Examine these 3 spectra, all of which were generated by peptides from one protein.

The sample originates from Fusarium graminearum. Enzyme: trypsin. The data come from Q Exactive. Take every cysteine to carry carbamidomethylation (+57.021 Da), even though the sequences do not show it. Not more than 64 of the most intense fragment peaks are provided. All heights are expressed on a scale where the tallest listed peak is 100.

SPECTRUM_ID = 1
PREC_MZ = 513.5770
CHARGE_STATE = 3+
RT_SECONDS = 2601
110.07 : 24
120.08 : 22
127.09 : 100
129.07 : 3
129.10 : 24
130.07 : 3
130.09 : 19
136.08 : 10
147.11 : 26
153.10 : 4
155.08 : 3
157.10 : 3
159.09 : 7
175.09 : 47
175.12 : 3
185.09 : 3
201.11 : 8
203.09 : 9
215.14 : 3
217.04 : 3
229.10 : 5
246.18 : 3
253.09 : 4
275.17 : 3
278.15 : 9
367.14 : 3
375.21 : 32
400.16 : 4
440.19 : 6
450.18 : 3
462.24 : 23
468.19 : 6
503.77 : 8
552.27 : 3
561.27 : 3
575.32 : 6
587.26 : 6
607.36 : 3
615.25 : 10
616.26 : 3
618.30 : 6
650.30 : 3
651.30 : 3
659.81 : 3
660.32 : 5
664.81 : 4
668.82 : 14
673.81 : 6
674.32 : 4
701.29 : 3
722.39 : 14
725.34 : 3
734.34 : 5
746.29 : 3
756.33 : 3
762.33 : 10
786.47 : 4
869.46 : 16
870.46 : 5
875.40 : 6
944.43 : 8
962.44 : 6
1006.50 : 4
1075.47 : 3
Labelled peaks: 110.07 = imm(H), 120.08 = imm(F), 129.10 = y1-H2O, 130.09 = y1-NH3, 147.11 = y1, 157.10 = SP-CO internal, 175.09 = a2, 185.09 = SP internal, 201.11 = PM-CO internal, 203.09 = b2, 229.10 = PM internal, 253.09 = DH internal, 278.15 = y2, 367.14 = NDH internal, 375.21 = y3, 400.16 = b4-H2O, 462.24 = y4, 468.19 = TNDH internal, 503.77 = y8++, 552.27 = y9-H2O++, 561.27 = y9++, 575.32 = y5, 618.30 = y10++, 659.81 = y11-H2O++, 660.32 = y11-NH3++, 668.82 = y11++, 722.39 = y6, 725.34 = y12-H2O++, 734.34 = y12++, 869.46 = y7, 1006.50 = y8
Assignment: AMTNDHFFISPMK
Estimated probability: 0.99

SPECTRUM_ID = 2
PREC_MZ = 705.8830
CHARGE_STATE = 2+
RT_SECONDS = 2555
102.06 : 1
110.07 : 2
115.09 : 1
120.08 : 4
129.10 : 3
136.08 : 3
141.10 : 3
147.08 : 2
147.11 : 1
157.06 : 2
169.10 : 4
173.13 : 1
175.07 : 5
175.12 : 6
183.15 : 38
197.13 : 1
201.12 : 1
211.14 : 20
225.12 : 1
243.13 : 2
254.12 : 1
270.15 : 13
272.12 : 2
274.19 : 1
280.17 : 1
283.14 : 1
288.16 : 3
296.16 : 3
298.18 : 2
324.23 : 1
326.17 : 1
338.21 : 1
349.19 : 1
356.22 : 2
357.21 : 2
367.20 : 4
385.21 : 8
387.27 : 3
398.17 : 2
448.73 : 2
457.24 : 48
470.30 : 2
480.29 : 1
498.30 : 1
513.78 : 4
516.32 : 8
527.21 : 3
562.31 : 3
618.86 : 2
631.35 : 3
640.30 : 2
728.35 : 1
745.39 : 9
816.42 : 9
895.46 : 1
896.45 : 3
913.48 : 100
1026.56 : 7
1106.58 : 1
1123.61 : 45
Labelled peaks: 102.06 = imm(E), 141.10 = PA-CO internal, 147.08 = a2, 157.06 = b2-H2O, 169.10 = PA internal, 173.13 = SL-CO internal, 175.07 = b2, 175.12 = y1, 183.15 = LP-CO internal, 201.12 = SL internal, 211.14 = LP internal, 225.12 = EI-H2O internal, 243.13 = EI internal, 270.15 = b3-H2O, 274.19 = y2, 280.17 = SLP-H2O internal, 283.14 = PAN internal, 288.16 = b3, 298.18 = SLP internal, 324.23 = LPL internal, 357.21 = a4, 367.20 = b4-H2O, 385.21 = b4, 387.27 = y3, 398.17 = PAND internal, 448.73 = y8-NH3++, 457.24 = y8++, 470.30 = a5, 480.29 = b5-H2O, 498.30 = b5, 513.78 = y9++, 516.32 = y4, 527.21 = PANDE internal, 562.31 = y10++, 618.86 = y11++, 631.35 = y5, 728.35 = y6-NH3, 745.39 = y6, 816.42 = y7, 896.45 = y8-NH3, 913.48 = y8, 1026.56 = y9, 1106.58 = y10-NH3, 1123.61 = y10
Assignment: SSLPLPANDEIVR
Estimated probability: 0.99

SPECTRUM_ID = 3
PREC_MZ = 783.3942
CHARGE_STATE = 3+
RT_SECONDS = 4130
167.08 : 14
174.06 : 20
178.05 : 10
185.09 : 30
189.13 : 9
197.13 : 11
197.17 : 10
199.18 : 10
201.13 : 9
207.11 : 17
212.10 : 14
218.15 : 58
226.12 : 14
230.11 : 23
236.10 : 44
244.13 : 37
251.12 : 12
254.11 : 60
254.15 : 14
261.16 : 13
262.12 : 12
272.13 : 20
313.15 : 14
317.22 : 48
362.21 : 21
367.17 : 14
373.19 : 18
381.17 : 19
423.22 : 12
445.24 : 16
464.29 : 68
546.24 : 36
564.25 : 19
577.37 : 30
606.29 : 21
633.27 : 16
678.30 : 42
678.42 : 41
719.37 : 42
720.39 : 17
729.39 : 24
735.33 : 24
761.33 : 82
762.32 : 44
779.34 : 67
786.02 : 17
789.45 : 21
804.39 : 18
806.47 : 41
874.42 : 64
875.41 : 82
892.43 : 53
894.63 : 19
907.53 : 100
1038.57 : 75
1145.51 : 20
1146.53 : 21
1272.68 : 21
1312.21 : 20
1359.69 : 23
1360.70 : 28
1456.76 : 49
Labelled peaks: 167.08 = PS-H2O internal, 174.06 = b1, 185.09 = PS internal, 201.13 = y2-NH3, 212.10 = TQ-H2O internal, 218.15 = y2, 230.11 = TQ internal, 244.13 = DK internal, 254.11 = PSS-H2O internal, 261.16 = LF internal, 272.13 = PSS internal, 317.22 = y3, 362.21 = TLF internal, 381.17 = b6-H2O++, 464.29 = y4, 546.24 = b4-H2O, 564.25 = b4, 577.37 = y5, 678.30 = b5, 678.42 = y6, 761.33 = b6-H2O, 762.32 = b6-NH3, 779.34 = b6, 789.45 = y7-NH3, 806.47 = y7, 874.42 = b7-H2O, 875.41 = b7-NH3, 892.43 = b7, 907.53 = y8, 1038.57 = y9, 1146.53 = b10-NH3, 1272.68 = y11, 1359.69 = y12, 1360.70 = y12 isotope, 1456.76 = y13
Assignment: [Acetyl]-MDKFNTLPSSFMTQTLFVAK
Estimated probability: 0.99

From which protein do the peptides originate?
MOSC domain-containing protein (FUG_LOCUS72844, A0A4U9EH24, Gibberella zeae).

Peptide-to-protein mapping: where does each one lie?
MDKFNTLPSSFMTQTLFVAK (1-20), SSLPLPANDEIVR (44-56), AMTNDHFFISPMK (338-350).

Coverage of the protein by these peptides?
46 of its 350 residues (13%).